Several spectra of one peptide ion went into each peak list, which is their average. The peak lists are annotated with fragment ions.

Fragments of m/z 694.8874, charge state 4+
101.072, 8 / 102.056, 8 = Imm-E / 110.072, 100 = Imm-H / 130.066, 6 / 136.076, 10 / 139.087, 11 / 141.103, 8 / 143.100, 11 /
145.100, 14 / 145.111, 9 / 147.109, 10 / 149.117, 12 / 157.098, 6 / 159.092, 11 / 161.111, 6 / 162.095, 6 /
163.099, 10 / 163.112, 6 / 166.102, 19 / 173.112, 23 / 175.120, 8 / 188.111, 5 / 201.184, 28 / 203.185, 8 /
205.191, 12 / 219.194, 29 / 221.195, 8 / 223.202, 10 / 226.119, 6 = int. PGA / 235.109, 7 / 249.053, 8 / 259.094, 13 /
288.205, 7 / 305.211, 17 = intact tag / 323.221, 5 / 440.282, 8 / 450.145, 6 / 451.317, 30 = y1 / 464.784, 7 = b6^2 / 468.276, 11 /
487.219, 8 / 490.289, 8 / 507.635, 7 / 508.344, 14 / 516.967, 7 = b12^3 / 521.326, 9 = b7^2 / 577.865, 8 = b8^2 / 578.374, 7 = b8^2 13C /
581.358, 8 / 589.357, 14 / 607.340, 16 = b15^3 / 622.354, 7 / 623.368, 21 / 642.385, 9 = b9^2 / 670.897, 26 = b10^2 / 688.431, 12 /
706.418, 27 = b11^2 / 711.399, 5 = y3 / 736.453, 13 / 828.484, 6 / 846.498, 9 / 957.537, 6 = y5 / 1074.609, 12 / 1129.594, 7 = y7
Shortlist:
#1 (+304.21)-LRPGAELLEGAHVGN(+0.98)FVEMK(+304.21) 99%
Modifications: an iTRAQ 8-plex tag on the N-terminus, deamidation on N15 and an iTRAQ 8-plex tag on K20
Elemental formula: C110[13C]14H202N32[15N]2O35S
Protein match: Bifunctional protein GlmU (glmU, P0ACC7)
Protein positions: 332-351

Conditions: Species sampled: Escherichia coli. Fragmentation mode: HCD.